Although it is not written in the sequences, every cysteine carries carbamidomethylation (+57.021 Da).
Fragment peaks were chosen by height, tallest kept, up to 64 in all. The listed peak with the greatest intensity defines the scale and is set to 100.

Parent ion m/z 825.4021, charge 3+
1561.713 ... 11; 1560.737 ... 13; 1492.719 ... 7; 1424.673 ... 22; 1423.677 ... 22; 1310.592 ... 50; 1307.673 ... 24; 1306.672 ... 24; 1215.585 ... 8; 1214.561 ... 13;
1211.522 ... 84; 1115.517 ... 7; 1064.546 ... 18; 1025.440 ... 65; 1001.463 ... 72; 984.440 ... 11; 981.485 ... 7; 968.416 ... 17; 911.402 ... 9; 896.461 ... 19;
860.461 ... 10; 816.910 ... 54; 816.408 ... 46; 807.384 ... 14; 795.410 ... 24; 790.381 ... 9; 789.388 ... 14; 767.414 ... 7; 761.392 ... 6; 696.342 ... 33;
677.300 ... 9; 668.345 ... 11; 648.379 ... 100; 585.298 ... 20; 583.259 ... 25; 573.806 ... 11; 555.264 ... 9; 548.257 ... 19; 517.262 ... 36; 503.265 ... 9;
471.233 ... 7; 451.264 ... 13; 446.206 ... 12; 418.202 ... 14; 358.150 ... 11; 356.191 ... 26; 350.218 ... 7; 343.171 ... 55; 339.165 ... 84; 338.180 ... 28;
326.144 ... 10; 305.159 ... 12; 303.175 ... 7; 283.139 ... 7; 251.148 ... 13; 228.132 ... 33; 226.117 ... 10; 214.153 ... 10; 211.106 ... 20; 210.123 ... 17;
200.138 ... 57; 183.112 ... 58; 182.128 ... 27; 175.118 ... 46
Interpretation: QVQLPQGYHLVWGGSFENMQR, 99%
Mass error: -4.7 ppm
Bonds covered: 13 of 20
Order not shown by the fragments: Q1-V2, L4-Y8, S15-F16, N18-M19
Peak identities:
1561.713 ... 11 = ?; 1560.737 ... 13 = y13; 1492.719 ... 7 = ?; 1424.673 ... 22 = y12 isotope; 1423.677 ... 22 = y12; 1310.592 ... 50 = y11; 1307.673 ... 24 = ?; 1306.672 ... 24 = ?; 1215.585 ... 8 = ?; 1214.561 ... 13 = ?;
1211.522 ... 84 = y10; 1115.517 ... 7 = y19-17^2+; 1064.546 ... 18 = ?; 1025.440 ... 65 = y9; 1001.463 ... 72 = ?; 984.440 ... 11 = ?; 981.485 ... 7 = ?; 968.416 ... 17 = y8; 911.402 ... 9 = y7; 896.461 ... 19 = b8-18;
860.461 ... 10 = ?; 816.910 ... 54 = b15-18^2+; 816.408 ... 46 = ?; 807.384 ... 14 = ?; 795.410 ... 24 = ?; 790.381 ... 9 = ?; 789.388 ... 14 = ?; 767.414 ... 7 = ?; 761.392 ... 6 = ?; 696.342 ... 33 = int. PQGYHL;
677.300 ... 9 = y5; 668.345 ... 11 = ?; 648.379 ... 100 = ?; 585.298 ... 20 = ?; 583.259 ... 25 = int. PQGYH; 573.806 ... 11 = b10-18^2+; 555.264 ... 9 = ?; 548.257 ... 19 = y4; 517.262 ... 36 = b9-18^2+; 503.265 ... 9 = ?;
471.233 ... 7 = int. GYHL; 451.264 ... 13 = b4-18; 446.206 ... 12 = ?; 418.202 ... 14 = ?; 358.150 ... 11 = int. GYH; 356.191 ... 26 = b3; 350.218 ... 7 = int. HLV; 343.171 ... 55 = ?; 339.165 ... 84 = b3-17; 338.180 ... 28 = b3-18;
326.144 ... 10 = ?; 305.159 ... 12 = ?; 303.175 ... 7 = y2; 283.139 ... 7 = int. PQG; 251.148 ... 13 = int. HL; 228.132 ... 33 = b2; 226.117 ... 10 = int. PQ; 214.153 ... 10 = ?; 211.106 ... 20 = b2-17; 210.123 ... 17 = b2-18;
200.138 ... 57 = a2; 183.112 ... 58 = ?; 182.128 ... 27 = ?; 175.118 ... 46 = y1
Probably mixed in: RADIEGFPDVGGLFR (2+, m/z 824.92): 343.171 b3, 585.298 b5, 648.379 y6, 789.388 b7, 860.461 y8, 1001.463 b9, 1064.546 y10, 1306.672 y12

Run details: Source species: Nitrospira moscoviensis. Sample details: run type: fraction series; strain: M-1; genome: NZ_CP011801.1; material: cells; medium: NOB mineral salts medium with nitrite; setting: membrane bioreactor, steady state; extract: soluble protein fraction, high pH reversed-phase fractionated; fraction: high pH fraction 7. Proteolytic enzyme: trypsin. MS used: Q Exactive.